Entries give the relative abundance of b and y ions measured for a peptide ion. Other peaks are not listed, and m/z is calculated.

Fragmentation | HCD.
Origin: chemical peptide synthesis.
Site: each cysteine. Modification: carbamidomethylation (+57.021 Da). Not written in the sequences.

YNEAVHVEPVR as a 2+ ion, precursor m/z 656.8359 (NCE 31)
175.119 | 39 (y1)
278.114 | 28 (b2)
368.709 | 29 (y6 2+)
371.240 | 41 (y3)
407.156 | 24 (b3)
418.243 | 5 (y7 2+)
453.761 | 8 (y8 2+)
478.193 | 25 (b4)
500.283 | 60 (y4)
518.283 | 13 (y9 2+)
575.304 | 9 (y10 2+)
577.262 | 10 (b5)
599.351 | 50 (y5)
714.321 | 24 (b6)
736.410 | 100 (y6)
813.389 | 22 (b7)
835.478 | 22 (y7)
906.516 | 21 (y8)
942.432 | 7 (b8)
1035.558 | 16 (y9)
1149.601 | 3 (y10)

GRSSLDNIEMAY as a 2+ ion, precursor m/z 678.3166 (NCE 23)
182.081 | 40 (y1)
214.130 | 1 (b2)
253.118 | 58 (y2)
365.678 | 2 (b7 2+)
384.159 | 23 (y3)
422.220 | 12 (b8 2+)
486.741 | 54 (b9 2+)
501.278 | 4 (b5)
513.201 | 11 (y4)
552.261 | 61 (b10 2+)
587.780 | 76 (b11 2+)
616.305 | 7 (b6)
626.285 | 2 (y5)
730.348 | 10 (b7)
843.432 | 36 (b8)
972.474 | 100 (b9)
1103.515 | 69 (b10)
1174.552 | 37 (b11)

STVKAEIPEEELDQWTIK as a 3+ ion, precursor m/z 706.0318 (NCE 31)
147.113 | 27 (y1)
189.087 | 7 (b2)
260.197 | 15 (y2)
288.155 | 1 (b3)
308.669 | 1 (b6 2+)
361.245 | 25 (y3)
365.211 | 1 (b7 2+)
413.737 | 6 (b8 2+)
416.250 | 5 (b4)
452.250 | 2 (y7 2+)
487.287 | 10 (b5)
542.780 | 3 (b10 2+)
547.324 | 22 (y4)
616.330 | 46 (b6)
675.382 | 25 (y5)
694.341 | 20 (y11 2+)
729.414 | 100 (b7)
790.409 | 53 (y6)
903.493 | 33 (y7)
955.509 | 16 (b9)
1032.536 | 23 (y8)
1084.552 | 7 (b10)
1161.579 | 19 (y9)
1213.595 | 8 (b11)
1290.621 | 9 (y10)
1387.674 | 4 (y11)

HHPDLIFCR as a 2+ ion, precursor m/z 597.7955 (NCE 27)
175.119 | 2 (y1)
275.125 | 58 (b2)
460.737 | 2 (y7 2+)
482.218 | 1 (y3)
487.205 | 1 (b4)
529.266 | 30 (y8 2+)
595.302 | 1 (y4)
708.386 | 8 (y5)
713.373 | 1 (b6)
823.413 | 3 (y6)
860.441 | 1 (b7)
920.466 | 100 (y7)
1057.525 | 2 (y8)

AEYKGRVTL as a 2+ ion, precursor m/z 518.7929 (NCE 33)
132.102 | 4 (y1)
201.087 | 38 (b2)
233.150 | 7 (y2)
275.137 | 2 (b5 2+)
337.221 | 16 (y6 2+)
353.188 | 6 (b6 2+)
364.150 | 3 (b3)
402.722 | 3 (b7 2+)
418.753 | 65 (y7 2+)
453.246 | 4 (b8 2+)
483.274 | 9 (y8 2+)
488.319 | 3 (y4)
545.341 | 100 (y5)
673.436 | 68 (y6)
804.436 | 3 (b7)
836.499 | 79 (y7)
905.484 | 2 (b8)
965.541 | 4 (y8)

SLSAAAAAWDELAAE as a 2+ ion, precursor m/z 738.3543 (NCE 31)
148.060 | 100 (y1)
201.123 | 29 (b2)
219.098 | 93 (y2)
288.155 | 7 (b3)
290.135 | 13 (y3)
501.267 | 14 (b6)
572.304 | 27 (b7)
643.341 | 16 (b8)
829.420 | 8 (b9)
1073.490 | 15 (b11)

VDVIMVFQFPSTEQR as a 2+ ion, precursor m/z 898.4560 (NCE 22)
175.119 | 3 (y1)
215.103 | 1 (b2)
303.178 | 5 (y2)
314.171 | 24 (b3)
427.255 | 19 (b4)
432.220 | 4 (y3)
533.268 | 3 (y4)
558.296 | 43 (b5)
570.278 | 1 (y9 2+)
619.812 | 1 (y10 2+)
620.300 | 7 (y5)
657.364 | 43 (b6)
685.332 | 5 (y11 2+)
717.353 | 100 (y6)
741.874 | 9 (y12 2+)
791.408 | 3 (y13 2+)
804.432 | 17 (b7)
864.421 | 70 (y7)
932.491 | 23 (b8)
992.480 | 44 (y8)
1079.559 | 35 (b9)
1139.548 | 98 (y9)
1176.612 | 2 (b10)
1238.616 | 43 (y10)
1364.692 | 1 (b12)
1369.657 | 33 (y11)
1482.741 | 4 (y12)
1493.734 | 1 (b13)

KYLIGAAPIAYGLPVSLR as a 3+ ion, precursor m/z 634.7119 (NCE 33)
175.119 | 20 (y1)
286.182 | 24 (y5 2+)
288.203 | 4 (y2)
292.166 | 1 (b2)
342.724 | 2 (y6 2+)
359.218 | 2 (b7 2+)
371.235 | 1 (y7 2+)
375.235 | 8 (y3)
407.745 | 9 (b8 2+)
464.287 | 2 (b9 2+)
474.303 | 7 (y4)
499.805 | 2 (b10 2+)
571.356 | 100 (y5)
646.392 | 6 (b6)
684.440 | 5 (y6)
717.429 | 32 (b7)
741.462 | 33 (y7)
814.482 | 2 (b8)
904.525 | 15 (y8)
927.566 | 10 (b9)
975.562 | 11 (y9)
998.603 | 15 (b10)
1218.688 | 7 (b12)

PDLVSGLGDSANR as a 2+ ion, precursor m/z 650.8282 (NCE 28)
175.119 | 9 (y1)
213.087 | 49 (b2)
326.171 | 70 (b3)
425.239 | 27 (b4)
447.231 | 16 (y4)
512.271 | 11 (b5)
544.788 | 6 (y11 2+)
602.302 | 4 (y12 2+)
619.279 | 38 (y6)
682.377 | 10 (b7)
732.363 | 13 (y7)
789.385 | 39 (y8)
854.425 | 10 (b9)
876.417 | 100 (y9)
975.485 | 24 (y10)
1088.569 | 12 (y11)
1203.596 | 7 (y12)

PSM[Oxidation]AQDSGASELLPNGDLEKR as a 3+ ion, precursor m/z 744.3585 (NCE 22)
175.119 | 6 (y1)
185.092 | 7 (b2)
303.214 | 5 (y2)
403.165 | 10 (b4)
464.746 | 71 (y8 2+)
521.288 | 17 (y9 2+)
531.223 | 17 (b5)
577.830 | 6 (y10 2+)
646.250 | 5 (b6)
685.867 | 5 (y12 2+)
721.386 | 5 (y13 2+)
749.897 | 4 (y14 2+)
793.413 | 13 (y15 2+)
850.926 | 21 (y16 2+)
914.955 | 22 (y17 2+)
928.485 | 100 (y8)
950.474 | 30 (y18 2+)
1023.992 | 14 (y19 2+)
1041.569 | 7 (y9)
1077.415 | 22 (b11)
1190.499 | 19 (b12)
1303.583 | 13 (b13)